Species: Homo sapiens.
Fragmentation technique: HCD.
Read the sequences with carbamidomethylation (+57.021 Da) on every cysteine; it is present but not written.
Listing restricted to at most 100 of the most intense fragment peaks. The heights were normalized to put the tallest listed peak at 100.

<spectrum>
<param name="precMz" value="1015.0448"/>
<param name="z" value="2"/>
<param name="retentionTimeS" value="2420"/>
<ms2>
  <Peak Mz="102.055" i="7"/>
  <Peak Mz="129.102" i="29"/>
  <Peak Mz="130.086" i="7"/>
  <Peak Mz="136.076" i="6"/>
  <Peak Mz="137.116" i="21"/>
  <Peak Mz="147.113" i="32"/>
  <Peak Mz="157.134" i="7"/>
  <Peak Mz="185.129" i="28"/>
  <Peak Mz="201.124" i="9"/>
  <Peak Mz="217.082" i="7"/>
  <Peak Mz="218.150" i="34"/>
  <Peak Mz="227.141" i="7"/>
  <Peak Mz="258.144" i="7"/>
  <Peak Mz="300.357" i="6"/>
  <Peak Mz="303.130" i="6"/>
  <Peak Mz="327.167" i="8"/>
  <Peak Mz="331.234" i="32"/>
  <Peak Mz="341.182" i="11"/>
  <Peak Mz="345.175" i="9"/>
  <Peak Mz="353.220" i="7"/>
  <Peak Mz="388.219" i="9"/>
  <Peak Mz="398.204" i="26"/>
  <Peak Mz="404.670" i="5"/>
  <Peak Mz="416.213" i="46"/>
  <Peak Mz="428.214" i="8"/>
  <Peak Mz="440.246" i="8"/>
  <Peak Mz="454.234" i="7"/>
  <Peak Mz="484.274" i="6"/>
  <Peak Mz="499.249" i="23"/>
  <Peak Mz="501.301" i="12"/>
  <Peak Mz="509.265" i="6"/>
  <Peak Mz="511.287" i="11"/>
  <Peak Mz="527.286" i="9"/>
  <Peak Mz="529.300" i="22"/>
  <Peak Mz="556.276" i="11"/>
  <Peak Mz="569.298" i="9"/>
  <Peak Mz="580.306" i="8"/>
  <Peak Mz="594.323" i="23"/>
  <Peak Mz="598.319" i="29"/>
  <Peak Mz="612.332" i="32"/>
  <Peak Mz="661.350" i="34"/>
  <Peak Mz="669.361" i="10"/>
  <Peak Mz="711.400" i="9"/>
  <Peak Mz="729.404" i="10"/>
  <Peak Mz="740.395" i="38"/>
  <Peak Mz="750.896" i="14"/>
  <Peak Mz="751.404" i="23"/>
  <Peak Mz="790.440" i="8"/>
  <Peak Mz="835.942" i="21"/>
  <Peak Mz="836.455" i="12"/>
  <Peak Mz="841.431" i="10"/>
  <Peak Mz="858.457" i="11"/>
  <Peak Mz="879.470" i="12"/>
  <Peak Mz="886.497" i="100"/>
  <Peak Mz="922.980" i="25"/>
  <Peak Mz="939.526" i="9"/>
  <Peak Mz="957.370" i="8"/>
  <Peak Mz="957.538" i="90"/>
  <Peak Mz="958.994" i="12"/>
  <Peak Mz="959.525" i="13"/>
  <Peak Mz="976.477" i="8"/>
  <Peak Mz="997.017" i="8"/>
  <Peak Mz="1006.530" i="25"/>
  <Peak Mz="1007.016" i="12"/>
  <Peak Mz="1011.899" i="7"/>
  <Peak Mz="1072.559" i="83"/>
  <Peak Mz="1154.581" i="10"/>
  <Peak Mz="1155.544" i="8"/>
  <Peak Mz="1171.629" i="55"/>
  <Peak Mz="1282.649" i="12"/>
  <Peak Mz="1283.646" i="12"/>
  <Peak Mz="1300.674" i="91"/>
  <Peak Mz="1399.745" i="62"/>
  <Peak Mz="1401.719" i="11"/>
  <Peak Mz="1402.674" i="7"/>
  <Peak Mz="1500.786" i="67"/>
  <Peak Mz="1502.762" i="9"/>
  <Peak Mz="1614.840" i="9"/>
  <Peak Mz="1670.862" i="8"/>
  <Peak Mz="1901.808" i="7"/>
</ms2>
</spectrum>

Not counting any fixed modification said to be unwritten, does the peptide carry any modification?
Modifications to report: none.

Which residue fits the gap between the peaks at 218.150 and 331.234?
The two peaks differ by 113.084; this matches leucine or isoleucine (L/I), residue mass 113.084.

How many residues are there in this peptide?
Its length is 20 residues.

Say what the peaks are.
147.113 is y1 +K, 218.150 is y2 +A, 331.234 is y3 +L, 661.350 is y6 +SQD, 886.497 is y8 +PK, 1171.629 is y11 +VDA, 1300.674 is y12 +E, 1399.745 is y13 +V, 1500.786 is y14 +T, 750.896 is y14++, 835.942 is y16++ +GL, 879.470 is y17++ +S, 922.980 is y18++ +S, 185.129 is b2 +IA, 416.213 is b5 +SSG, 529.300 is b6 +L, 729.404 is b8 +TV, 858.457 is b9 +E, 1072.559 is b11 +VD, 129.102 is y1-H2O, 130.086 is y1-NH3, 201.124 is y2-NH3, 1282.649 is y12-H2O, 1283.646 is y12-NH3, 341.182 is b4-H2O, 398.204 is b5-H2O, 511.287 is b6-H2O, 612.332 is b7-H2O, 711.400 is b8-H2O, 939.526 is b10-H2O, 157.134 is a2, 388.219 is a5, 501.301 is a6, 1006.530 is p-NH3++, 258.144 is int. SGL, 303.130 is int. ASSG, 345.175 is int. SSGL, 428.214 is int. QDLA, 556.276 is int. PKSQD, 669.361 is int. PKSQDL, 102.055 is E immonium, 751.404 is y14++ iso1

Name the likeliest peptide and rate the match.
IASSGLTVEVDAPKSQDLAK
Est. probability: 99%
Could also be: none

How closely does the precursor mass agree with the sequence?
Theoretical m/z = 1015.0442, thus error = +0.6 ppm.

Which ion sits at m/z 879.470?
m/z 879.470 corresponds to y17++, i.e. the last 17 residues (SGLTVEVDAPKSQDLAK), charge 2+.

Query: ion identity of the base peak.
The identity of the m/z 886.497 peak is y8: the last 8 residues (PKSQDLAK), charge 1+.

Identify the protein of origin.
Keratin, type I cytoskeletal 18 (KRT18, P05783), residues 228 to 247.